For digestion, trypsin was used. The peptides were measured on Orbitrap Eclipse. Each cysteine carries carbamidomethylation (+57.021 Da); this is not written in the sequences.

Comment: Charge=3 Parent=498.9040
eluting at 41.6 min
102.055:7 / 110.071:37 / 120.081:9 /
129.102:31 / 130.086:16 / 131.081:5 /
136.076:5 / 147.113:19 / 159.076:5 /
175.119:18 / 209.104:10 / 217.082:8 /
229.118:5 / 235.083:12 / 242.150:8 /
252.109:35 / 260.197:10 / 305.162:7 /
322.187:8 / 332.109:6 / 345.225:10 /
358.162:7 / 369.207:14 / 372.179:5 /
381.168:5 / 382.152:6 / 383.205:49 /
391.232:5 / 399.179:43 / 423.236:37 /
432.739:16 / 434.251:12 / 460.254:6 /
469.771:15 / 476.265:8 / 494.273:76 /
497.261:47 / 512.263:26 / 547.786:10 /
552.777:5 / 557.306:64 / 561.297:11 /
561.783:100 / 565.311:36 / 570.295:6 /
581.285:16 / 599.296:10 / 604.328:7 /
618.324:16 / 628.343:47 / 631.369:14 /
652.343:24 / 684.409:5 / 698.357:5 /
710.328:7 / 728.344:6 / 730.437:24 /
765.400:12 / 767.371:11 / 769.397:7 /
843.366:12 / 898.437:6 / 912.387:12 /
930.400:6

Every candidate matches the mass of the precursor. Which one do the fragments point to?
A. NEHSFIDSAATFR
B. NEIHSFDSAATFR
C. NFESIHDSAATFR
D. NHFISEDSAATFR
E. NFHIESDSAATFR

Candidate D.

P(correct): 99%
Peak assignments: 175.119: y1; 322.187: y2; 423.236: y3; 494.273: y4; 565.311: y5; 652.343: y6; 767.371: y7; 252.109: b2; 399.179: b3; 512.263: b4; 599.296: b5; 728.344: b6; 843.366: b7; 930.400: b8; 305.162: y2-NH3; 476.265: y4-H2O; 235.083: b2-NH3; 381.168: b3-H2O; 382.152: b3-NH3; 581.285: b5-H2O; 710.328: b6-H2O; 912.387: b8-H2O; 131.081: int SA-CO; 159.076: int SA; 217.082: int SE; 332.109: int SED; 102.055: Imm-E; 110.071: Imm-H; 120.081: Imm-F
Likely co-fragmented peptide: RVVSDAHVEELLK [z=3] - 147.113: y1; 260.197: y2; 557.306: b5; 628.343: b6; 631.369: y5; 730.437: y6; 765.400: b7